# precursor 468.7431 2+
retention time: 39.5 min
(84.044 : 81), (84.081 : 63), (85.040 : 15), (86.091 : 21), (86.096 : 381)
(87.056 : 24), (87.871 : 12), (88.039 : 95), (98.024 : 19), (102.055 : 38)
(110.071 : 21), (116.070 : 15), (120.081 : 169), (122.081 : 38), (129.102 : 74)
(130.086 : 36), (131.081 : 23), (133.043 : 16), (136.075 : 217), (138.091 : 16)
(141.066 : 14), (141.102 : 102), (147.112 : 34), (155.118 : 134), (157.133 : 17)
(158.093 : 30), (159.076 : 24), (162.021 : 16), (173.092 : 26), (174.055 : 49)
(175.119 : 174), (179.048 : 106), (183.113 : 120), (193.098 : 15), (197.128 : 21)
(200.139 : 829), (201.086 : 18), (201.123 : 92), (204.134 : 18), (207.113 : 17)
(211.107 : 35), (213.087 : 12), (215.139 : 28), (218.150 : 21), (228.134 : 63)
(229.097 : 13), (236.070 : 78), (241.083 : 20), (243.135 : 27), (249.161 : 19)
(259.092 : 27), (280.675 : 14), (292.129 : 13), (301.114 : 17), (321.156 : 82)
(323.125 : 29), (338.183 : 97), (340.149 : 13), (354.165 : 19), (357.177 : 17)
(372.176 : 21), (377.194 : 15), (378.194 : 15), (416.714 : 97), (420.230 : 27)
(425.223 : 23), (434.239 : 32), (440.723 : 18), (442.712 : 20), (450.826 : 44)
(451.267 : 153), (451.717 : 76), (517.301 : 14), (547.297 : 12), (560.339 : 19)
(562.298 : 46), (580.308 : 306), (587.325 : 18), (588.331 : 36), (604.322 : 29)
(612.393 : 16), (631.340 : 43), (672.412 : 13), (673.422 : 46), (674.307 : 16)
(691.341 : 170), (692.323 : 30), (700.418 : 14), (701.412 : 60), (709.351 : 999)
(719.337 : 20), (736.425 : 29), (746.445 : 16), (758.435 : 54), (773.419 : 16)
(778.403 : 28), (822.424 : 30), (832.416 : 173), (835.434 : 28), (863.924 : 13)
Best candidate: NIEELYR - 0.99
Chemical formula: C41H65N11O14 | Error: +0.4 ppm | Intensity explained: 59% | Measured neutral mass: 935.472 Da | Residues the ladder does not order: N1-I2
What each peak is: 709.351 (y5), 200.139 (a2), 86.096 (imm. L/I), 580.308 (y4), 136.075 (imm. Y), 175.119 (y1), 691.341 (y5-H2O), 451.267 (y3), 338.183 (y2), 321.156 (y2-NH3), 84.044 (imm. E-H2O), 228.134 (b2), 562.298 (y4-H2O), 102.055 (imm. E), 211.107 (b2-NH3), 434.239 (y3-NH3), 692.323 (y5-NH3), 158.093 (y1-NH3), 215.139 (internal-IE-CO), 243.135 (internal-IE), 259.092 (internal-EE), 87.056 (a1), 372.176 (internal-IEE), 241.083 (internal-EE-H2O), 354.165 (internal-IEE-H2O), 357.177 (b3), 340.149 (b3-NH3)

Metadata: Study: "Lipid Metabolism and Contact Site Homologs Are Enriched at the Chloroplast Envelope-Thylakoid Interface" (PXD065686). This one is from Lathyrus oleraceus. Sample conditions: material: chloroplast membrane fraction; extract: sucrose gradient membrane fraction, in-gel tryptic digest. The protease used was trypsin. The instrument was Orbitrap Eclipse.